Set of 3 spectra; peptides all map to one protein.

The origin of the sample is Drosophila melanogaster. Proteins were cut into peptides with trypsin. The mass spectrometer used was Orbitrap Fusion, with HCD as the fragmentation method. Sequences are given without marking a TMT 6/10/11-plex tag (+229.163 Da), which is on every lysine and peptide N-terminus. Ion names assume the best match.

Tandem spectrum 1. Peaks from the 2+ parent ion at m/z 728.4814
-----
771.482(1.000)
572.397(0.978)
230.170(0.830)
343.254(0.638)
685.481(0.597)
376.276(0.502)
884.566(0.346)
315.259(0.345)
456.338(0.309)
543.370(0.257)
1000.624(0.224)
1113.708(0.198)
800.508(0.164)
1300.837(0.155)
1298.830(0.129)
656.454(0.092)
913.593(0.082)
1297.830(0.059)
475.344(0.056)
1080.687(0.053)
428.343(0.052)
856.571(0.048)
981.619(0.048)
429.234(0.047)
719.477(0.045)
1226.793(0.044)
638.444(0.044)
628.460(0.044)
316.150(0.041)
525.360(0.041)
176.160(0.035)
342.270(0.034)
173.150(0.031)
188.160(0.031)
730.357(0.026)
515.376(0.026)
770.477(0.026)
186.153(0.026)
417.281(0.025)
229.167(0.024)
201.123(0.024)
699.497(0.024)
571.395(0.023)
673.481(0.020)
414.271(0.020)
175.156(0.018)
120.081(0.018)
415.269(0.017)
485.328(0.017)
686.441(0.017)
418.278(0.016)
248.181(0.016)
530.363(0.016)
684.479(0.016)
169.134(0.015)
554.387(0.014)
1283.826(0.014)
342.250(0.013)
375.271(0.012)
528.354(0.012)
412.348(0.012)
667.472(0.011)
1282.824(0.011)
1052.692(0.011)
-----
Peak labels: 376.276 y1; 475.344 y2; 572.397 y3; 685.481 y4; 800.508 y5; 913.593 y6; 1000.624 y7; 1113.708 y8; 343.254 b1; 456.338 b2; 543.370 b3; 656.454 b4; 771.482 b5; 884.566 b6; 981.619 b7; 1080.687 b8; 554.387 y3-H2O; 667.472 y4-H2O; 525.360 b3-H2O; 638.444 b4-H2O; 315.259 a1; 428.343 a2; 515.376 a3; 628.460 a4; 856.571 a6; 1052.692 a8; 719.477 parent-H2O++; 201.123 internal IS; 316.150 internal SLD; 429.234 internal ISLD; 230.170 intact tag
Suggested sequence: IISLDLPVK [99%]

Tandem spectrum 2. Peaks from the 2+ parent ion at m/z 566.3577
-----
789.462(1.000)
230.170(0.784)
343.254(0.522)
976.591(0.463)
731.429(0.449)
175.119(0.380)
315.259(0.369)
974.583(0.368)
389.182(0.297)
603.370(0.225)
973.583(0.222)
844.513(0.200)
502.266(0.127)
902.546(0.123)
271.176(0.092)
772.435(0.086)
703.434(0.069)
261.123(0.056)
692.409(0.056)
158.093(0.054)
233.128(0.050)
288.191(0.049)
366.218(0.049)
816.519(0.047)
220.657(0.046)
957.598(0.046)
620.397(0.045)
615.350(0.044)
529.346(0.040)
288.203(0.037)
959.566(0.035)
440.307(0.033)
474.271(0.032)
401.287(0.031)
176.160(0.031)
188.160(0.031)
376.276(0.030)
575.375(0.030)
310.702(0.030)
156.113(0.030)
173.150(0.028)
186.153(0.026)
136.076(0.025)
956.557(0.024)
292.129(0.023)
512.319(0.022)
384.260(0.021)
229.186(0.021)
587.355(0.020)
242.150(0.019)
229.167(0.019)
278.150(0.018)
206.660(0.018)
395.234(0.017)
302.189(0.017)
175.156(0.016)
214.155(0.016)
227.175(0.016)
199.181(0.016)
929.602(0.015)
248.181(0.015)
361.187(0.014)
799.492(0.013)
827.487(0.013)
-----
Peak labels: 175.119 y1; 288.203 y2; 401.287 y3; 529.346 y4; 692.409 y5; 789.462 y6; 395.234 y6++; 343.254 b1; 440.307 b2; 603.370 b3; 731.429 b4; 844.513 b5; 957.598 b6; 158.093 y1-NH3; 271.176 y2-NH3; 384.260 y3-NH3; 512.319 y4-NH3; 772.435 y6-NH3; 827.487 b5-NH3; 315.259 a1; 575.375 a3; 703.434 a4; 816.519 a5; 929.602 a6; 199.181 internal IL-CO; 214.155 internal QI-CO; 227.175 internal IL; 233.128 internal PY-CO; 242.150 internal QI; 261.123 internal PY; 292.129 internal YQ; 389.182 internal PYQ; 502.266 internal PYQI; 615.350 internal PYQIL; 136.076 immonium Y; 230.170 intact tag
Suggested sequence: LPYQILR [99%]

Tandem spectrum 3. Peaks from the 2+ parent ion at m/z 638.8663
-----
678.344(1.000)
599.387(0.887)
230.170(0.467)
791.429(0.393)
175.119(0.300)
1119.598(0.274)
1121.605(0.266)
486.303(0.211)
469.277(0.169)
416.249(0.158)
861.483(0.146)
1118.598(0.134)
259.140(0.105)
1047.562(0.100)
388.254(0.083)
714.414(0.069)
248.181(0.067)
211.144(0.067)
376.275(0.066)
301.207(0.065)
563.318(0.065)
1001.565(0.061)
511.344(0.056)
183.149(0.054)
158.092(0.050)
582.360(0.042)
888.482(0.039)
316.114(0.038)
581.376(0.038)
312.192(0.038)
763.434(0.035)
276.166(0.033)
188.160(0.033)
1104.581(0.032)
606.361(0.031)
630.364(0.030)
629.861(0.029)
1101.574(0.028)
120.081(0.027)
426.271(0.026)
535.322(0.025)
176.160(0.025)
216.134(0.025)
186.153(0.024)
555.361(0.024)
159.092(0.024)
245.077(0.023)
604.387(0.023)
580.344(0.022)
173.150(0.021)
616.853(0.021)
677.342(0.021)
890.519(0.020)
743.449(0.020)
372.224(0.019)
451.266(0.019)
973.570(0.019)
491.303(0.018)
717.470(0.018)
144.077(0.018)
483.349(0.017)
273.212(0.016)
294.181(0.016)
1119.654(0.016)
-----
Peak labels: 175.119 y1; 276.166 y2; 486.303 y4; 599.387 y5; 714.414 y6; 861.483 y7; 416.249 b1; 563.318 b2; 678.344 b3; 791.429 b4; 888.482 b5; 1001.565 b6; 158.092 y1-NH3; 259.140 y2-NH3; 372.224 y3-NH3; 469.277 y4-NH3; 581.376 y5-H2O; 582.360 y5-NH3; 388.254 a1; 535.322 a2; 763.434 a4; 973.570 a6; 629.861 parent-H2O++; 183.149 internal IP-CO; 211.144 internal IP; 294.181 internal PLT-H2O; 312.192 internal PLT; 120.081 immonium F; 159.092 immonium W; 230.170 intact tag; 630.364 parent-H2O++ iso1
Suggested sequence: WFDIPLTR [99%]

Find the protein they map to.
Protein purity of essence (poe, Q9VLT5).